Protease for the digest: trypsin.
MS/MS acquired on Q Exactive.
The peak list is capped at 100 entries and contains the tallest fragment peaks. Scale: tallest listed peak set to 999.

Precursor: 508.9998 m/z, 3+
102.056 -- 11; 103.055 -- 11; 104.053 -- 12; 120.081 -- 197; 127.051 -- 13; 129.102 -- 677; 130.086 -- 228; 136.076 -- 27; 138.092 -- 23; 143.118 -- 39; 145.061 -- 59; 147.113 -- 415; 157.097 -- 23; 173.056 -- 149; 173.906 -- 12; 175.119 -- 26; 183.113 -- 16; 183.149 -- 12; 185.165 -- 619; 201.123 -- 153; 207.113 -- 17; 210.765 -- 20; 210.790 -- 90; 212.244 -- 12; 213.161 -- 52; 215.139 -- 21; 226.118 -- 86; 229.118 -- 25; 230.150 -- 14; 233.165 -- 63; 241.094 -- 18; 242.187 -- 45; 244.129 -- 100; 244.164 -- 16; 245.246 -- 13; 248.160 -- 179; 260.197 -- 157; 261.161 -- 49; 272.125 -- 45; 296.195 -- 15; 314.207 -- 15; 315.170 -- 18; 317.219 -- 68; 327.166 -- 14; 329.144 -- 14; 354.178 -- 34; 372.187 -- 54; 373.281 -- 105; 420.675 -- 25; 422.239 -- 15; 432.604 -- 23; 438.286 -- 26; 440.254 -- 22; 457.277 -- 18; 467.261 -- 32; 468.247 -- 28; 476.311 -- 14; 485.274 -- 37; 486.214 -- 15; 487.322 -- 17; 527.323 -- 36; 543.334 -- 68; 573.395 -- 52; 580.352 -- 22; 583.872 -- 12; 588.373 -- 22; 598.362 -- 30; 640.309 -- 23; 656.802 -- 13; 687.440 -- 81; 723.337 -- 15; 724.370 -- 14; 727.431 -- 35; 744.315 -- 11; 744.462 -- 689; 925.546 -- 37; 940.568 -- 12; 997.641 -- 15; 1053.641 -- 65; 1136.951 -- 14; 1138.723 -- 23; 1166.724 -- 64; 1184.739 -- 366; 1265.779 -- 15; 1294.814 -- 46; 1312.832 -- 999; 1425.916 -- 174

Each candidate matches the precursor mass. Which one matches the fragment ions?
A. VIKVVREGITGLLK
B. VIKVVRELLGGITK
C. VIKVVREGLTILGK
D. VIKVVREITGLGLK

Option D.

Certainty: confident, 99%
Annotation: {"102.06": "imm E", "129.10": "y1-H2O", "130.09": "y1-NH3", "147.11": "y1", "185.17": "a2", "213.16": "b2", "215.14": "internal-IT", "242.19": "y2-H2O", "244.16": "y5++", "260.20": "y2", "317.22": "y3", "487.32": "y5", "543.33": "y10++", "583.87": "y11-H2O++", "588.37": "y6", "1166.72": "y11-H2O", "1184.74": "y11", "1265.78": "b12", "1294.81": "y12-H2O", "1312.83": "y12", "1425.92": "y13"}